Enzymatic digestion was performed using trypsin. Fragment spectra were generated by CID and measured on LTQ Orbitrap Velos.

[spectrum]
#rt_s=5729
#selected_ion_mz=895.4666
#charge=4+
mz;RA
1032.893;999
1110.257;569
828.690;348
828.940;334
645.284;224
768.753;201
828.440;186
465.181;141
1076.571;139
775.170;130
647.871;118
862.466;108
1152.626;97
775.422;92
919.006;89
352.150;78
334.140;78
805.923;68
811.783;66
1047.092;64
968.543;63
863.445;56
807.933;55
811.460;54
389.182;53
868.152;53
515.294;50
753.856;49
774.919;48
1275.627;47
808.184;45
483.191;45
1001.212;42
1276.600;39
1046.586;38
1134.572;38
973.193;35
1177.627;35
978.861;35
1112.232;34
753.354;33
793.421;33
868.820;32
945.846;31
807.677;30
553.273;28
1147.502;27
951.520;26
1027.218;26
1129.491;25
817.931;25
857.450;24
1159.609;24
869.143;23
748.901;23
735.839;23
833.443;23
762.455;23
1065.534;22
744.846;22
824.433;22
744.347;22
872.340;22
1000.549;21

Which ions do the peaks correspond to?
645.284 -> y5 | 744.347 -> y6 | 647.871 -> y11++ | 748.901 -> y13++ | 805.923 -> y14++ | 862.466 -> y15++ | 919.006 -> y16++ | 968.543 -> y17++ | 1046.586 -> y19++ | 1152.626 -> y21++ | 768.753 -> y21+++ | 811.460 -> y22+++ | 868.152 -> y24+++ | 951.520 -> y26+++ | 1000.549 -> y27+++ | 1032.893 -> y28+++ | 1076.571 -> y29+++ | 807.677 -> y29++++ | 1110.257 -> y30+++ | 352.150 -> b3 | 483.191 -> b4 | 1147.502 -> b10 | 945.846 -> b26+++ | 978.861 -> b27+++ | 334.140 -> b3-H2O | 465.181 -> b4-H2O | 1129.491 -> b10-H2O | 735.839 -> b13-NH3++ | 807.933 -> y29++++ M+1 | 808.184 -> y29++++ M+2 | 1047.092 -> y19++ M+1

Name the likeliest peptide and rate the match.
SYTMPFYSGLKPN(deam)GVVLINSDVPIKLVPDEER
How sure: 95%